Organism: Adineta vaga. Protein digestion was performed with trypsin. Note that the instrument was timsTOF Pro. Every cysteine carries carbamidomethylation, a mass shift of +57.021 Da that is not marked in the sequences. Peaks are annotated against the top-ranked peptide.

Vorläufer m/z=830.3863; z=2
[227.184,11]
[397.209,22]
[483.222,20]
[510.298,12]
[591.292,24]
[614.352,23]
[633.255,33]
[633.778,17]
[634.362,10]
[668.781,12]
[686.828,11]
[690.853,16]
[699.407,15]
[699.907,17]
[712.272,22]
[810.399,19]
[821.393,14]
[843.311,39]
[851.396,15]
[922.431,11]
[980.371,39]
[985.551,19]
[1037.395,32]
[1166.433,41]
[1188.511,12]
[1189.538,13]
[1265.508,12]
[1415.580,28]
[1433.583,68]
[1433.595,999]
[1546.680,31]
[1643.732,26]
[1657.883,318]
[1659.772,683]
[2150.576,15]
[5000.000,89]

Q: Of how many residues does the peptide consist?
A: The peptide is 14 residues long.

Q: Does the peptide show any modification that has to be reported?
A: No, none.

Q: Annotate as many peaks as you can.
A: 712.27 is y5; 843.31 is y6 +M; 980.37 is y7 +H; 1037.40 is y8 +G; 1166.43 is y9 +E; 1265.51 is y10 +V; 633.26 is y10++; 1433.60 is y12 +PA; 1546.68 is y13 +I; 1415.58 is y12-H2O; 1659.77 is precursor; 397.21 is int PAVE; 591.29 is int PAVEGH

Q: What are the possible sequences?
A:
  IIPAVEGHMDDCFR (secure)

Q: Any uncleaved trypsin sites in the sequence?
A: No missed sites.

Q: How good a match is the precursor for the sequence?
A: Calculated m/z: 830.3845; error: +2.1 ppm.